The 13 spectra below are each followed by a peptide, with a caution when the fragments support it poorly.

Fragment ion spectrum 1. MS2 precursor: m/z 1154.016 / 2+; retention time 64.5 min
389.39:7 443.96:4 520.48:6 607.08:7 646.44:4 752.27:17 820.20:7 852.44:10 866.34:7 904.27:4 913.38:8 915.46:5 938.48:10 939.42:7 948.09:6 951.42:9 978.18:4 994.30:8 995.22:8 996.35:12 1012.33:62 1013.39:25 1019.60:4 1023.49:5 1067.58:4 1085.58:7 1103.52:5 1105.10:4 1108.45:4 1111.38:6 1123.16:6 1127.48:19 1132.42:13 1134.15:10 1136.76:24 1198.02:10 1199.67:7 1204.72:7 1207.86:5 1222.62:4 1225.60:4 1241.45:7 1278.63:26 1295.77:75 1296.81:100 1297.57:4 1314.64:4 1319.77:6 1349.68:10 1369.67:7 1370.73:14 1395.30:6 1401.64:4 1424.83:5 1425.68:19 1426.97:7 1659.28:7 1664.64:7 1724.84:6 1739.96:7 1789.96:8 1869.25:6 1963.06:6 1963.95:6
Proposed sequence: QC(triox)C(cam)ESNLEPLFSGYIETLR (outside chance)
Neutral mass: 2306.017 Da
Labelled peaks: y11 at 1295.77 | b8 at 1012.33 | y11-NH3 at 1278.63 | b8 isotope at 1013.39 | b6-H2O at 752.27 | y8 at 938.48 | b8-NH3 at 995.22 | b15 at 1789.96 | b8-H2O at 994.30 | y3 at 389.39 | y8 isotope at 939.42 | b11 at 1369.67 | y9 at 1085.58 | b7-NH3 at 866.34 | y12 at 1424.83 | y9-H2O at 1067.58 | b10 at 1222.62

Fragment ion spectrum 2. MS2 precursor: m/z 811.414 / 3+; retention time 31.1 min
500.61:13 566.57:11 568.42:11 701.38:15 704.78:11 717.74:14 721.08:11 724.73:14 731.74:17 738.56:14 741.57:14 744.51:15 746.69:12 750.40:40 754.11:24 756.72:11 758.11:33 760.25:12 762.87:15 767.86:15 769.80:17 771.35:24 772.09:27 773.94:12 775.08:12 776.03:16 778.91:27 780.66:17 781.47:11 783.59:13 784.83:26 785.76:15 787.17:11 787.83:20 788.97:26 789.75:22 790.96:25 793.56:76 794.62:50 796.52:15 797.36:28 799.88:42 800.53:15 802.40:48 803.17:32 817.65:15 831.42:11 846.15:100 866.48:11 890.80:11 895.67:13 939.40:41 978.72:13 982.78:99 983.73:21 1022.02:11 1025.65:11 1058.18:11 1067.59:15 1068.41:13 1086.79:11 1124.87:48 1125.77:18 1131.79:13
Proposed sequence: AIGGGLSSVGGGSSTIK(me)YTTTSSSSR (outside chance); or AIGGGLSSVGGGSSTIKYTTTSSSSR(me) (outside chance)
Neutral mass: 2431.220 Da
Labelled peaks (best match): y17²⁺ at 846.15 | y20²⁺ at 982.78 | y24²⁺ at 1124.87 | y19²⁺ at 939.40 | y24³⁺ at 750.40 | y15²⁺ at 788.97 | y16²⁺ at 817.65 | y22²⁺ at 1067.59 | y18²⁺ at 895.67

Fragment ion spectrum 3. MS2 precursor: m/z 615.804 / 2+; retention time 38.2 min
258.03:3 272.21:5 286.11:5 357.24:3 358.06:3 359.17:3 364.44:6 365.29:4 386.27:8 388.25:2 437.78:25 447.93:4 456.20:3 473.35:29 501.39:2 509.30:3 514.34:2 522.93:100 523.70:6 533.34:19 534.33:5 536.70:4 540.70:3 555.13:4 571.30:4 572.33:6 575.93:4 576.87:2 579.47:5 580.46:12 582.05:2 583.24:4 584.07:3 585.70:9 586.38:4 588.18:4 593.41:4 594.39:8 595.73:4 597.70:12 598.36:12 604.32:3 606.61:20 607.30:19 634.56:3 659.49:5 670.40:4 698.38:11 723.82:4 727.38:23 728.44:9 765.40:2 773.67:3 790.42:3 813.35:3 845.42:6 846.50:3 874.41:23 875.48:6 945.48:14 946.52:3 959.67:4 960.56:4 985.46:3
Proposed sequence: ADVAFH(cam)FNPR (probable)
Modified residues: carbamidomethylation on H6; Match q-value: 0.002; Neutral mass: 1229.593 Da
Labelled peaks: y8²⁺ at 522.93 | y7²⁺ at 473.35 | y6²⁺ at 437.78 | y5 at 727.38 | y6 at 874.41 | prec-H2O²⁺ at 606.61 | y4 at 533.34 | y7 at 945.48 | y9²⁺ at 580.46 | b6 at 698.38 | y5 isotope at 728.44 | y3 at 386.27 | b7 at 845.42 | y6 isotope at 875.48 | b3 at 286.11 | y2 at 272.21 | y4 isotope at 534.33 | a6 at 670.40 | b7 isotope at 846.50 | b4 at 357.24 | y7 isotope at 946.52

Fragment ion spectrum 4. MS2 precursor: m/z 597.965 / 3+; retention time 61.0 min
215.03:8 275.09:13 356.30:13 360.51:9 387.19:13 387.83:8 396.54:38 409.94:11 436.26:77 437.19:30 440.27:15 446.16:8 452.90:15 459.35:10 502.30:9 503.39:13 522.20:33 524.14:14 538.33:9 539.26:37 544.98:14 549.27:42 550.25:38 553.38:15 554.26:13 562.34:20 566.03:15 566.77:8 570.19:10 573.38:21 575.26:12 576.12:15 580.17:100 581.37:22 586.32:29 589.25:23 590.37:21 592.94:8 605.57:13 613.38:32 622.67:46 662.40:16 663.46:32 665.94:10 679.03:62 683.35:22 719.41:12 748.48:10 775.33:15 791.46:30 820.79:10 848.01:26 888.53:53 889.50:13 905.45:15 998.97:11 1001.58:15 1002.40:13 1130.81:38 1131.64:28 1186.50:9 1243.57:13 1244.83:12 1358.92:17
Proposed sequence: GLGTDEDSLIEIIC(cam)SR(me) (uncertain)
Neutral mass: 1790.873 Da
Labelled peaks: y3 at 436.26 | b13²⁺ at 679.03 | b9 at 888.53 | b12²⁺ at 622.67 | y4 at 549.27 | y6²⁺ at 396.54 | b11 at 1130.81 | b12-H2O²⁺ at 613.38 | y6 at 791.46 | y3 isotope at 437.19 | b11 isotope at 1131.64 | b6 at 573.38 | y5 at 662.40 | b11²⁺ at 566.03 | y7²⁺ at 452.90 | b10 at 1001.58 | b8 at 775.33 | b9 isotope at 889.50 | b12 at 1243.57

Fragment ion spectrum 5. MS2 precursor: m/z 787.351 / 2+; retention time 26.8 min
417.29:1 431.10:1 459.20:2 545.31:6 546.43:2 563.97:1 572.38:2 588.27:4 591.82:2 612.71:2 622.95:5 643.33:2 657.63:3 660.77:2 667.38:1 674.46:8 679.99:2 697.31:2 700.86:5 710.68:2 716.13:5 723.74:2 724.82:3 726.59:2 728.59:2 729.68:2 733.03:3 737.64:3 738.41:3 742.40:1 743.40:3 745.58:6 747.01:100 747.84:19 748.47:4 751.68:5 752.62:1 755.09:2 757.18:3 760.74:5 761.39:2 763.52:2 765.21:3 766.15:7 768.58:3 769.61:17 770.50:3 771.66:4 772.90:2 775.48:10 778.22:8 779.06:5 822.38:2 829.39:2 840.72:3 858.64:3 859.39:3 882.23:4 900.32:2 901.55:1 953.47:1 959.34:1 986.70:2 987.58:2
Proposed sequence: SQY(ph)EQLAEQNRK (probable)
Modified residues: phosphorylation on Y3; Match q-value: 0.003; Species: Homo sapiens; Neutral mass: 1572.687 Da
Labelled peaks: y5 at 674.46 | y6 at 745.58 | y4 at 545.31 | b4 at 588.27 | y7 at 858.64 | b7 at 900.32 | y4 isotope at 546.43 | b6 at 829.39

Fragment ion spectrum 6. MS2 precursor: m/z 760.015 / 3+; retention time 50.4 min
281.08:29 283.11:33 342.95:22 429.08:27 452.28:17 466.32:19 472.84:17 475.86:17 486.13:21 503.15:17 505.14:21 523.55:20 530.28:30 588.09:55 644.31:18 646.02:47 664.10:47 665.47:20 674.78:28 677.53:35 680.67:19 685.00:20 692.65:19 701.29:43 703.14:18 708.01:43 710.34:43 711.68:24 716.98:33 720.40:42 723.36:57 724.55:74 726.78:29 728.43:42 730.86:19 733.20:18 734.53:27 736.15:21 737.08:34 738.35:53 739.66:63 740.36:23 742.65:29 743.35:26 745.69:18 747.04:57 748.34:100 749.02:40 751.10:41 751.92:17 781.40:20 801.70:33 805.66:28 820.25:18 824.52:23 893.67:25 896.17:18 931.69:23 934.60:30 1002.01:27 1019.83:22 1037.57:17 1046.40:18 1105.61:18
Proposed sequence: unassigned
Neutral mass: 2277.023 Da

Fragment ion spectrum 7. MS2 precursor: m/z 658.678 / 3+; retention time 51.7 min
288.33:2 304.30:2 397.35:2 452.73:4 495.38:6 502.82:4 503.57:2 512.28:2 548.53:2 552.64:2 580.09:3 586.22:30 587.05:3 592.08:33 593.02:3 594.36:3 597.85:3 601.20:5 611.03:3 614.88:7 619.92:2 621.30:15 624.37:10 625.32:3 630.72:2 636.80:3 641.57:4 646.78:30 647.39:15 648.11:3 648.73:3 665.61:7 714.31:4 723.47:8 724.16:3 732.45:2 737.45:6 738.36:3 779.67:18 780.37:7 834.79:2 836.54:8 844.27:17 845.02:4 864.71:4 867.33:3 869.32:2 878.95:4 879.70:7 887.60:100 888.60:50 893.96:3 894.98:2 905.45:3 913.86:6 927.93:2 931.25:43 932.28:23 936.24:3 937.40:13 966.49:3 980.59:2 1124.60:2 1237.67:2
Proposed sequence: LSSELN(deam)HVQEVLEGYKK (uncertain); or LSSELNHVQ(deam)EVLEGYKK (outside chance)
Neutral mass: 1973.012 Da
Labelled peaks (best match): y15²⁺ at 887.60 | y16²⁺ at 931.25 | y15³⁺ at 592.08 | y15-H2O³⁺ at 586.22 | y13²⁺ at 779.67 | y14²⁺ at 844.27 | y16³⁺ at 621.30 | y5 at 624.37 | y7 at 836.54 | y11²⁺ at 665.61 | y6 at 737.45 | y4 at 495.38 | y6 isotope at 738.36 | y5 isotope at 625.32 | b5-H2O at 512.28 | b3 at 288.33 | b11 at 1237.67

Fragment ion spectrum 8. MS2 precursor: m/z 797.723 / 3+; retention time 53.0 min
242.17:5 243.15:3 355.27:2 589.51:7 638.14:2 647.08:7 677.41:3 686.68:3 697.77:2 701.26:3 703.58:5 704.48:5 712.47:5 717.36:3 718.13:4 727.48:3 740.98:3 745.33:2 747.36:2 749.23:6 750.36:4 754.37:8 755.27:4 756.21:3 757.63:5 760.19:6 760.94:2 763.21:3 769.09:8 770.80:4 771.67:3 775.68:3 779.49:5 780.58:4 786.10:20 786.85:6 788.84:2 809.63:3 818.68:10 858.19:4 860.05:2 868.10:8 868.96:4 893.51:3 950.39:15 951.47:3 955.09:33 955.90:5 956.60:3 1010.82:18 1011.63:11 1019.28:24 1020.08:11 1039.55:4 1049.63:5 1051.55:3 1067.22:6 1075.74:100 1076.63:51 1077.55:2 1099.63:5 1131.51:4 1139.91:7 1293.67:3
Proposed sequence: LQIQC(pam)VVEDDKVGTDMLEER (probable)
Modified residues: propionamide on C5; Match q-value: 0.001; Species: Canis lupus; Neutral mass: 2390.147 Da
Labelled peaks: y18²⁺ at 1075.74 | y16²⁺ at 955.09 | y17²⁺ at 1019.28 | y8 at 950.39 | y14²⁺ at 818.68 | y19-H2O³⁺ at 754.37 | y13²⁺ at 769.09 | y15²⁺ at 868.10 | y11²⁺ at 647.08 | y10²⁺ at 589.51 | b9 at 1099.63 | y12²⁺ at 704.48 | y9 at 1049.63 | b2 at 242.17 | b15²⁺ at 858.19 | y7 at 893.51 | y8 isotope at 951.47 | y5 at 677.41 | b3 at 355.27

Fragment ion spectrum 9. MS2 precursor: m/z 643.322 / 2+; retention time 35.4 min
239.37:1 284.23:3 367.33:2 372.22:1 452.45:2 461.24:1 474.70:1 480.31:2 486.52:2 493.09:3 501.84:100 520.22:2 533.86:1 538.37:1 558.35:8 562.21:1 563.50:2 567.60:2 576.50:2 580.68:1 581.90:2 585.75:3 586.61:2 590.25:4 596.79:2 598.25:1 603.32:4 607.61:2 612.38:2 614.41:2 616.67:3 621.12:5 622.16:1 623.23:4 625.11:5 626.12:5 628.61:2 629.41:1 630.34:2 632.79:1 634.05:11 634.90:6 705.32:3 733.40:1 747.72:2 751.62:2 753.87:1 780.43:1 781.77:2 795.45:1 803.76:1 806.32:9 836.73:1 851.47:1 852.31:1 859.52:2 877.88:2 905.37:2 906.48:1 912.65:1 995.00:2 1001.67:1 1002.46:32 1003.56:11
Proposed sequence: IGIPVTDEN(deam)GNR (favoured); or IGIPVTDENGN(deam)R (outside chance)
Species: Canis lupus; Neutral mass: 1284.629 Da
Labelled peaks (best match): y9²⁺ at 501.84 | y9 at 1002.46 | prec-H2O²⁺ at 634.05 | y9 isotope at 1003.56 | y7 at 806.32 | y10²⁺ at 558.35 | y5 at 590.25 | y6 at 705.32 | b3 at 284.23 | b5 at 480.31 | y8 at 905.37 | y8 isotope at 906.48

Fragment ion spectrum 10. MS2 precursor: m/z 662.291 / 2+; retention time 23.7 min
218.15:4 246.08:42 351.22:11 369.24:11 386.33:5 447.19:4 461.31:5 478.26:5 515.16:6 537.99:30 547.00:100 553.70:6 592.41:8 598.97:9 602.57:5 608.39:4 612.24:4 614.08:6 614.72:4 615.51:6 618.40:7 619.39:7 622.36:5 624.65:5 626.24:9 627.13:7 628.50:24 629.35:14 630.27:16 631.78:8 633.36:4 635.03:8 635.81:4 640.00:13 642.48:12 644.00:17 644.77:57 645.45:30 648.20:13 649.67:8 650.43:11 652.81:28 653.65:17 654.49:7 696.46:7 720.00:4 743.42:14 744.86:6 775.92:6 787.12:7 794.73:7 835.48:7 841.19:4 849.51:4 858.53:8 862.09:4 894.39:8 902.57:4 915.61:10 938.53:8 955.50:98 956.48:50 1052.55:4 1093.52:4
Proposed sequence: GC(pam)HPDDIENPR (probable)
Modified residues: propionamide on C2; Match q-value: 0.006; Species: Canis lupus; Neutral mass: 1322.567 Da
Labelled peaks: y9²⁺ at 547.00 | y8 at 955.50 | y8 isotope at 956.48 | y9-H2O²⁺ at 537.99 | y5 at 628.50 | y6 at 743.42 | b3-H2O at 351.22 | b3 at 369.24 | y7 at 858.53 | b6 at 696.46 | y3 at 386.33 | b9 at 1052.55

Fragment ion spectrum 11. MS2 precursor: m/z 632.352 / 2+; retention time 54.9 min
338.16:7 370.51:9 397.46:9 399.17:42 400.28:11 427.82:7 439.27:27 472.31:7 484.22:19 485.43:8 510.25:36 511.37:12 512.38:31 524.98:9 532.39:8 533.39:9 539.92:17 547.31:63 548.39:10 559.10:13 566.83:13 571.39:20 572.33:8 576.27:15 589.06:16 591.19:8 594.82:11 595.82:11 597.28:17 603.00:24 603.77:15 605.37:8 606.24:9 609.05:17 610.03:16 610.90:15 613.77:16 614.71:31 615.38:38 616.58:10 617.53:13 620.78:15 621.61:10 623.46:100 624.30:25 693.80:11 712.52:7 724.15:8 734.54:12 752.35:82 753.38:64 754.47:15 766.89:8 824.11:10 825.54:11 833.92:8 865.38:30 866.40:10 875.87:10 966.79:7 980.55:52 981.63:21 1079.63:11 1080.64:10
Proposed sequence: LGLDIEIATYR (probable)
Modified residues: none; Neutral mass: 1262.689 Da
Labelled peaks: y6 at 752.35 | y9²⁺ at 547.31 | y8 at 980.55 | b4 at 399.17 | y4 at 510.25 | b5 at 512.38 | y7 at 865.38 | y3 at 439.27 | y8 isotope at 981.63 | y4 isotope at 511.37 | b4 isotope at 400.28 | b8 at 825.54 | y7 isotope at 866.40 | y5-H2O at 605.37 | y2 at 338.16

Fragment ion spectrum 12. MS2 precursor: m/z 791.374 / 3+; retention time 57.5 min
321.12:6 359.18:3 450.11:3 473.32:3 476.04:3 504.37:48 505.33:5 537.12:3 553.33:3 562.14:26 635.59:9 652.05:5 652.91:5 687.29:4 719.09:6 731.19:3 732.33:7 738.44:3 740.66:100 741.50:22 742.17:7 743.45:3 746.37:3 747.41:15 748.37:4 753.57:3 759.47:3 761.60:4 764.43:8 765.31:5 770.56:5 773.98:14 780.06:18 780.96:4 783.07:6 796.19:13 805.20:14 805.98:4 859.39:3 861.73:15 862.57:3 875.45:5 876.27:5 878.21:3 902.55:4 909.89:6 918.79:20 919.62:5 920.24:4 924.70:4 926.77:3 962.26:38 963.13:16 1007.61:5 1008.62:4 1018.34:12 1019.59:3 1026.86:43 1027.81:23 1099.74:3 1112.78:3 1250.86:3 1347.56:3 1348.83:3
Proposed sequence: C(cam)C(cam)ESNLEPLFN(deam)GYIETLRR (probable)
Modified residues: carbamidomethylation on C1, carbamidomethylation on C2 and deamidation on N11; Neutral mass: 2371.100 Da
Labelled peaks: y12²⁺ at 740.66 | y8²⁺ at 504.37 | y17²⁺ at 1026.86 | y16²⁺ at 962.26 | y9²⁺ at 562.14 | y15²⁺ at 918.79 | b6-NH3 at 747.41 | y14²⁺ at 861.73 | y13²⁺ at 805.20 | y13-H2O²⁺ at 796.19 | y17-NH3²⁺ at 1018.34 | y10²⁺ at 635.59 | b6 at 764.43 | b2 at 321.12 | y8 at 1007.61 | b6-NH3 isotope at 748.37 | b3 at 450.11 | b4 at 537.12 | b11-H2O at 1347.56 | b18²⁺ at 1099.74

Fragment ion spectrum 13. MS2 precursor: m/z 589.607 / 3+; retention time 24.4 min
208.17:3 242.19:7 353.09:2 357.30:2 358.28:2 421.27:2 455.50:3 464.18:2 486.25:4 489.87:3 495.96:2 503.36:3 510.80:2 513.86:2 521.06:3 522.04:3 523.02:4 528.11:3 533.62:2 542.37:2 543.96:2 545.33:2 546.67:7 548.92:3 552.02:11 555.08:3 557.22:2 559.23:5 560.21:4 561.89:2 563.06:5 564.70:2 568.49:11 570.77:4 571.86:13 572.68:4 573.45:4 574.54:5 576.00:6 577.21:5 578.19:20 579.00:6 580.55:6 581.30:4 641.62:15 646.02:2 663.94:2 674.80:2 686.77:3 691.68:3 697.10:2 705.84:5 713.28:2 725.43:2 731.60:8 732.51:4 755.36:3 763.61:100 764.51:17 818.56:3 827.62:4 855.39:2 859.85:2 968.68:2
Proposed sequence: LQDEIQNMKEEM(diox)AR (outside chance)
Neutral mass: 1765.799 Da
Labelled peaks: y12²⁺ at 763.61 | y10²⁺ at 641.62 | y13³⁺ at 552.02 | b2 at 242.19 | y11²⁺ at 705.84 | b4 at 486.25 | b3 at 357.30

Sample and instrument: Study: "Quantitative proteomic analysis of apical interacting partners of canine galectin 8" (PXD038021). The material is from Canis lupus familiaris. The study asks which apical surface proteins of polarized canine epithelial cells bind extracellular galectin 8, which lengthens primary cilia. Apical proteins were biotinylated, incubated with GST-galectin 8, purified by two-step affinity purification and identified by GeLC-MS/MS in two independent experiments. The sample: treatment: GST-galectin 8 pull-down; extract: apical biotinylation and two-step affinity purification. Digestion protease: trypsin. The fragmentation method was CID, and the measurements were made on LTQ Orbitrap Elite. The fragment scans are low resolution (about ±0.5 m/z).